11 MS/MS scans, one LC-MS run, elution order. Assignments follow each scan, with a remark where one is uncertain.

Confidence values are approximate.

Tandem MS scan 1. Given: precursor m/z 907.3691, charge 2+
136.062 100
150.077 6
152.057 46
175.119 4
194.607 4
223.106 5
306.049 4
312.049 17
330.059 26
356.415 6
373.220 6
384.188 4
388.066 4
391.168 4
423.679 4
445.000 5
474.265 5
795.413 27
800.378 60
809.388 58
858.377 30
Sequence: SYIS[+79.9663]PHSS[+79.9663]PSHTPTR
Certainty: outside chance, 30%
Not ruled out: S[+79.9663]YISPHSS[+79.9663]PSHTPTR (outside chance, 15%); SYIS[+79.9663]PHS[+79.9663]SPSHTPTR (outside chance, 10%); S[+79.9663]YIS[+79.9663]PHSSPSHTPTR (outside chance, 10%)
Peak identities (first sequence): y1 175.12 | a2 223.11 | y3 373.22 | y4 474.27 | y7 795.41 | precursor-98(2+) 858.38

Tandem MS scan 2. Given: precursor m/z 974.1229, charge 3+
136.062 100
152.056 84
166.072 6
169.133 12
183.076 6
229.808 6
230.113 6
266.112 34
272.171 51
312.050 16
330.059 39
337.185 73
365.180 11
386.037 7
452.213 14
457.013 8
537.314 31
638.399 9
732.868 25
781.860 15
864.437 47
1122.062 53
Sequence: [-17.0265]-QGPVSQSATQQPVTADKQQGHEPVS[+79.9663]PR
Certainty: probable, 90%
Protein match: WW domain-containing adapter protein with coiled-coil (WAC, Q9BTA9)
Peak identities: b3 266.11 | y2 272.17 | a4 337.19 | b4 365.18 | b5 452.21 | y5-98 537.31 | y16-98(2+) 864.44 | y21-98(2+) 1122.06

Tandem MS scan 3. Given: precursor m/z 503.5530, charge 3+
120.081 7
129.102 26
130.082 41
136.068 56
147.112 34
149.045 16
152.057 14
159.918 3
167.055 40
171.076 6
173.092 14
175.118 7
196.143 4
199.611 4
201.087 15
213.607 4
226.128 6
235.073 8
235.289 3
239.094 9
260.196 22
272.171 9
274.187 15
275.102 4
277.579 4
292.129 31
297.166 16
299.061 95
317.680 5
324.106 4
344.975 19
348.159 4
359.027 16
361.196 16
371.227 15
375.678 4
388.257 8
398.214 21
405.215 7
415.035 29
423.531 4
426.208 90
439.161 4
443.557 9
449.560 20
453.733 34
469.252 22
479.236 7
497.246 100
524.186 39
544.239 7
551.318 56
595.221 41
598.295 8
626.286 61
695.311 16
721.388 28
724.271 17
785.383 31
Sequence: S[+79.9663]RAEAESM[+15.9949]YQIK
Certainty: secure, 99%
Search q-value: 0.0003
Protein match: Keratin, type II cytoskeletal 8 (KRT8, P05787)
Peak identities: y1-18 129.10 | y1 147.11 | int AE-28 173.09 | int AE 201.09 | b4-98(2+) 213.61 | b2-98 226.13 | int SM[+15.9949] 235.07 | y2 260.20 | int YQ 292.13 | b3-98 297.17 | b2 324.11 | y3-17 371.23 | y3 388.26 | int YQI 405.22 | b4-98 426.21 | int M[+15.9949]YQ 439.16 | b5-98 497.25 | b4 524.19 | y4 551.32 | b5 595.22 | b6-98 626.29 | y6-64 721.39 | b6 724.27 | y6 785.38

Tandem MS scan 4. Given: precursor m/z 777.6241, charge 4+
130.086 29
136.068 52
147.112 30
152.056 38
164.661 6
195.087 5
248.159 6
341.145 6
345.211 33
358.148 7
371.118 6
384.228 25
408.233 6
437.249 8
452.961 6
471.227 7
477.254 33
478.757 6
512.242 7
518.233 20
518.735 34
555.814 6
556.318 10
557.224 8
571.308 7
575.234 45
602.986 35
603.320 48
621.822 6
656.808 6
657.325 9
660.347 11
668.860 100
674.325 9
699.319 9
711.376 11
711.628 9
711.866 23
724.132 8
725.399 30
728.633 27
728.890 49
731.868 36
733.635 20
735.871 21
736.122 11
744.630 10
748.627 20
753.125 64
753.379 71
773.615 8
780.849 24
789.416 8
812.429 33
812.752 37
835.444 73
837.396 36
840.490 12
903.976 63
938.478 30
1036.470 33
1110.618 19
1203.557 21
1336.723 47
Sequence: S[+79.9663]PART[+79.9663]PPASLYHGYLPENGVLRPEPTK
Certainty: probable, 85%
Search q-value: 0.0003
Protein match: Synaptopodin (SYNPO, Q8N3V7)
Peak identities: y1-17 130.09 | y1 147.11 | int HG 195.09 | y2 248.16 | int PEN 341.15 | y3 345.21 | int YHG 358.15 | y10(2+) 555.81 | y5 571.31 | b5-98 575.23 | y16(3+) 602.99 | y16(3+)+i 603.32 | y12-17(2+) 660.35 | y12(2+) 668.86 | b13-98(2+) 699.32 | y13(2+) 725.40 | y26(4+) 735.87 | y26(4+)+i 736.12 | precursor-98(4+) 753.13 | precursor-98(4+)+i 753.38 | b14-98(2+) 780.85 | y22(3+) 812.43 | y15(2+) 835.44 | b15-98(2+) 837.40 | y7 840.49 | y16(2+) 903.98 | y10 1110.62 | b11-98 1203.56 | y12 1336.72

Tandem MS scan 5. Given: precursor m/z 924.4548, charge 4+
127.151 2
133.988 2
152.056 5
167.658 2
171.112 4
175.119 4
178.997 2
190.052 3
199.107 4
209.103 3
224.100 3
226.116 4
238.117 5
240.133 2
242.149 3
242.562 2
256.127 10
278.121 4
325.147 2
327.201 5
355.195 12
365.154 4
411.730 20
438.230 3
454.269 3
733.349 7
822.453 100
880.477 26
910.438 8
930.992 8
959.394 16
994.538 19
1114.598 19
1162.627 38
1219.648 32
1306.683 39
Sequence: AHSS[+79.9663]PASLQLGAVS[+79.9663]PGTLTPTGVVSGPAATPTAQHLR
Certainty: uncertain, 40%
Not ruled out: AHS[+79.9663]SPASLQLGAVS[+79.9663]PGTLTPTGVVSGPAATPTAQHLR (outside chance, 25%); AHSSPAS[+79.9663]LQLGAVS[+79.9663]PGTLTPTGVVSGPAATPTAQHLR (outside chance, 10%)
Peak identities (first sequence): int LG 171.11 | y1 175.12 | int TP 199.11 | b2 209.10 | int GPA 226.12 | int PAS-18 238.12 | int PAA 240.13 | int LQ 242.15 | int PAS 256.13 | b3-18 278.12 | int PTGV 355.20 | b4-98 365.15 | y7(2+) 411.73 | int PAATP 438.23 | y7 822.45 | y18(2+) 880.48 | y19(2+) 930.99 | b9 959.39 | y9 994.54 | y11 1162.63 | y12 1219.65 | y13 1306.68

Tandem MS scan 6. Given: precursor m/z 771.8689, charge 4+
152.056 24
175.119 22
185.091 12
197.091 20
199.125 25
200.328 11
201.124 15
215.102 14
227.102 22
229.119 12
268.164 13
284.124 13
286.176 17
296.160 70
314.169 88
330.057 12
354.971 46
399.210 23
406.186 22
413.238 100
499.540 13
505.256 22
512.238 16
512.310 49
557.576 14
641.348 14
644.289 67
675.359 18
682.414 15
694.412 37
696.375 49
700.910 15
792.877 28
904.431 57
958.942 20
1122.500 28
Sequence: [+42.0106]-ATVVVEATEPEPSGSIANPAASTS[+79.9663]PSLSHR
Certainty: uncertain, 40%
Not ruled out: [+42.0106]-ATVVVEATEPEPSGSIANPAAS[+79.9663]TSPSLSHR (outside chance, 15%); [+42.0106]-ATVVVEATEPEPSGS[+79.9663]IANPAASTSPSLSHR (outside chance, 15%); [+42.0106]-ATVVVEATEPEPS[+79.9663]GSIANPAASTSPSLSHR (outside chance, 10%)
Peak identities (first sequence): y1 175.12 | int PS 185.09 | b2-18 197.09 | int TV 201.12 | b2 215.10 | int EP 227.10 | int VE 229.12 | a3 286.18 | b3-18 296.16 | b3 314.17 | y3 399.21 | b4 413.24 | b5 512.31 | b6 641.35 | y6 696.38 | y19(2+) 958.94 | y10 1122.50

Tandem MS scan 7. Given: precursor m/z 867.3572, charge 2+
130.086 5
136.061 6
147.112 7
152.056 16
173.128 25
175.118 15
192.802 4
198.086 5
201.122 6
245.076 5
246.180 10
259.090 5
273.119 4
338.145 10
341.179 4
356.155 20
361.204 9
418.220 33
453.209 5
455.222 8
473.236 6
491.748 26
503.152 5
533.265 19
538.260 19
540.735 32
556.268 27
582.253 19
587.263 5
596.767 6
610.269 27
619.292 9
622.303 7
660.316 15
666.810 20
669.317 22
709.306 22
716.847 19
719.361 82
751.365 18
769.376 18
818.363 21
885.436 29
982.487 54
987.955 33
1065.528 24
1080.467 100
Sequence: TVGTNT[+79.9663]PPS[+79.9663]PGFGWR
Certainty: probable, 90%
Not ruled out: TVGT[+79.9663]NTPPS[+79.9663]PGFGWR (outside chance, 10%)
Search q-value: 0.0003
Protein match: Tensin-1 (TNS1, Q9HBL0)
Peak identities (first sequence): a2 173.13 | y1 175.12 | b2 201.12 | int GTN 273.12 | b4-18 341.18 | y3 418.22 | b5-18 455.22 | b5 473.24 | y9-98(2+) 491.75 | y9(2+) 540.74 | b6-98 556.27 | y10-98(2+) 582.25 | y5 622.30 | y6 719.36 | precursor-98(2+) 818.36 | y8-98 885.44 | y9-98 982.49 | y9 1080.47

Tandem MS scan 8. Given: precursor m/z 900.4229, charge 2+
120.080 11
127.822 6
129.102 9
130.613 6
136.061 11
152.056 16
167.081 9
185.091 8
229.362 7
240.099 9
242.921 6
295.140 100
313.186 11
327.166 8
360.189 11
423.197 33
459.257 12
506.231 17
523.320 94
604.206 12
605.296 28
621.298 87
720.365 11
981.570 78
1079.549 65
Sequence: S[+79.9663]PQQTVPYVVPLS[+79.9663]PK
Certainty: secure, 98%
Protein match: Sex comb on midleg-like protein 2 (SCML2, Q9UQR0)
Peak identities: y1-18 129.10 | b2-98 167.08 | b3-98 295.14 | y3-98 313.19 | b4-98 423.20 | int VPYV 459.26 | y4-18 506.23 | y5-98 523.32 | b5-18 604.21 | y5 621.30 | y6 720.37 | y9-98 981.57 | y9 1079.55

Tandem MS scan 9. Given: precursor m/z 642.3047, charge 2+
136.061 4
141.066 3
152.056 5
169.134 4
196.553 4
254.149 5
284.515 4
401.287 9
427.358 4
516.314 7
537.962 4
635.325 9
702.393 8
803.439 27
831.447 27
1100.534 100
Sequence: LS[+79.9663]AETWDLLR
Certainty: secure, 99%
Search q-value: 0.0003
Protein match: G-protein-signaling modulator 1 (GPSM1, Q86YR5)
Peak identities: b3-98 254.15 | y3 401.29 | y4 516.31 | y5 702.39 | y6 803.44

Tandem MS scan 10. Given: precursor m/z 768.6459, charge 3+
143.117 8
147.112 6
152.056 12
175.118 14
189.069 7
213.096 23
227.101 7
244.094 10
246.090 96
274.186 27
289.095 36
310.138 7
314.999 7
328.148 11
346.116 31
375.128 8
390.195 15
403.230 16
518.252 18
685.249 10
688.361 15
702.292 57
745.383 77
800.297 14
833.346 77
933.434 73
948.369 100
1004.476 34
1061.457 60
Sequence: MNVPETMNEVLDMS[+79.9663]DDEVR
Certainty: secure, 99%
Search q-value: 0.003
Protein match: Ankyrin-3 (ANK3, Q12955)
Peak identities: y1 175.12 | int PE 227.10 | int NE 244.09 | b2 246.09 | y2 274.19 | int PET-18 310.14 | int PET 328.15 | y3 403.23 | y4 518.25 | y6-98 702.29 | y7-98 833.35 | y8-98 948.37 | y9-98 1061.46

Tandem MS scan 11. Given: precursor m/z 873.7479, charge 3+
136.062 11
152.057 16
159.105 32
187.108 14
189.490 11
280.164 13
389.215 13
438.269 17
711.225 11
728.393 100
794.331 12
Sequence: SVSADEVNSPLS[+79.9663]PLTWQPLENQK
Certainty: outside chance, 25%
Not ruled out: SVSADEVNS[+79.9663]PLSPLTWQPLENQK (outside chance, 20%); SVSADEVNSPLSPLT[+79.9663]WQPLENQK (outside chance, 10%)
Peak identities (first sequence): b2 187.11 | y3 389.22 | y6 728.39

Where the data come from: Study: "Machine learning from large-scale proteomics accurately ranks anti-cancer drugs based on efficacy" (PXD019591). This sample is of Homo sapiens origin. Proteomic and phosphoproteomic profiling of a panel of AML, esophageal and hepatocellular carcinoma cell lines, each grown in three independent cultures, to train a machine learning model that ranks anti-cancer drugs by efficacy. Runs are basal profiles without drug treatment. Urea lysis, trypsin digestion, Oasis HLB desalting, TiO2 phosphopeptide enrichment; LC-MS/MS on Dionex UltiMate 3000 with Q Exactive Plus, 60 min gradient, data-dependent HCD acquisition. Experimental condition: material: cancer cell line. Proteins were proteolysed with trypsin. What were the spectra measured on? Q Exactive Plus.